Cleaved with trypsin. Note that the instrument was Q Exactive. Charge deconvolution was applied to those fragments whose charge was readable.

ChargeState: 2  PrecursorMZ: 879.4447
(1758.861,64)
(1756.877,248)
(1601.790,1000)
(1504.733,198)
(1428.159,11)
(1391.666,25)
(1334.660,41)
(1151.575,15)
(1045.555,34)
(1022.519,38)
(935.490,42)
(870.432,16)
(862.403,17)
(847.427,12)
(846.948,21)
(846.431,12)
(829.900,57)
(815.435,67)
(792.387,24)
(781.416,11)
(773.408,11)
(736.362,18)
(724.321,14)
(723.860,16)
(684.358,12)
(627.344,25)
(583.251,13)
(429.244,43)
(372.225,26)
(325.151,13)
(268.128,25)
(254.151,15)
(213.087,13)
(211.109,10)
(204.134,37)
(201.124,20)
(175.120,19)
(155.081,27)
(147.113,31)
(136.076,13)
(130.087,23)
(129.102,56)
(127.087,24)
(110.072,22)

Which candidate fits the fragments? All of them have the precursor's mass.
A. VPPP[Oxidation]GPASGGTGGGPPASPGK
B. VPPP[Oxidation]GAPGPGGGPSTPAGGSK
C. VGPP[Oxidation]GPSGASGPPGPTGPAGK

C
Matches among the b and y ions: 3 for A, 2 for B and 16 for C.

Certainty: good, 90%
Ions assigned: internal-GP-CO at 127.087; a2 at 129.102; y1-NH3 at 130.087; y1 at 147.113; internal-GP at 155.081; y2 at 204.134; internal-PP[Oxidation] at 211.109; b3 at 254.151; internal-GPP[Oxidation] at 268.128; internal-GPP[Oxidation]G at 325.151; y4 at 372.225; y5 at 429.244; y7 at 627.344; y8 at 684.358; b9 at 736.362; y9 at 781.416; y19-H2O^2 at 792.387; y20^2 at 829.900; b11-H2O at 862.403; precursor-H2O^2 at 870.432; y11 at 935.490; y12 at 1022.519; y16 at 1334.660; y17 at 1391.666; y18 at 1504.733; y19 at 1601.790